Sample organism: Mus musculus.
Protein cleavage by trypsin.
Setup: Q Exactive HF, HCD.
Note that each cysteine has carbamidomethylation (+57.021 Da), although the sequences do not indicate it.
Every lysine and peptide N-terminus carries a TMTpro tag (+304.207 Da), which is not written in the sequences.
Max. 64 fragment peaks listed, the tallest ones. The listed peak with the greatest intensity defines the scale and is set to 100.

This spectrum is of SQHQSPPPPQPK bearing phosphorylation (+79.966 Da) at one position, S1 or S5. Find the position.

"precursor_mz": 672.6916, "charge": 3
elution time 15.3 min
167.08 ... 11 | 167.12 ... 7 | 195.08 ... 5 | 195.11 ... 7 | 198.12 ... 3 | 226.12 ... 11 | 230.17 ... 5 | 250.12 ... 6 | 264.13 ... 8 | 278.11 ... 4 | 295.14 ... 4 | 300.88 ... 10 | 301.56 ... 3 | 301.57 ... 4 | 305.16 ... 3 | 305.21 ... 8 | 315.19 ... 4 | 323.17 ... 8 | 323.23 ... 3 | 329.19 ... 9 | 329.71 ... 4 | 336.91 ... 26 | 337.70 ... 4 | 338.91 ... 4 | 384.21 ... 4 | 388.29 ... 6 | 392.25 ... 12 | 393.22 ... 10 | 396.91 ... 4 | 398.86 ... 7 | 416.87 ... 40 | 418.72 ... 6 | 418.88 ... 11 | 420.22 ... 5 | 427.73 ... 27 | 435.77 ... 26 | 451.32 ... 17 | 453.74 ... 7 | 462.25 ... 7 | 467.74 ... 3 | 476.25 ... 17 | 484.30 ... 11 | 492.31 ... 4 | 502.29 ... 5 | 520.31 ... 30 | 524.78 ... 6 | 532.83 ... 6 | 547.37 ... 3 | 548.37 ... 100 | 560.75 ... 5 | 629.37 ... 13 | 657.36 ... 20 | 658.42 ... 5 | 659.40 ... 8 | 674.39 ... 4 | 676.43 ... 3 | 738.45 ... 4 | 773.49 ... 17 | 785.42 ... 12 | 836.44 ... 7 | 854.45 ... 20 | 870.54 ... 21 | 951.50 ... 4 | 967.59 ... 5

SQHQS[+79.9663]PPPPQPK, with S5 as the site. Fits S5, not S1: b1 at 392.25, b2 at 520.31 and b3 at 657.36.

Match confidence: firm, 99%
Ion assignments: y2 at 548.37, b2 at 520.31, b5-H3PO4 2+ at 427.73, y5 2+ at 435.77, y5 at 870.54, b5-H3PO4 at 854.45, b3 at 657.36, b6-H3PO4 2+ at 476.25, y4 at 773.49, y1 at 451.32, a3 at 629.37, b1 at 392.25, b4 at 785.42, PQ internal at 226.12, y6 2+ at 484.30, b4 2+ at 393.22, b3 2+ at 329.19, PPQ internal at 323.17, y3-NH3 at 659.40, intact tag at 305.21, PP internal at 195.11, PP-CO internal at 167.12, b7-H3PO4 2+ at 524.78, y7 2+ at 532.83, b2-H2O at 502.29, PPPQ internal at 420.22, y3-H2O at 658.42, y6 at 967.59, b4-H2O 2+ at 384.21, a2 at 492.31, b6-H3PO4 at 951.50, y3 at 676.43, PQ-CO internal at 198.12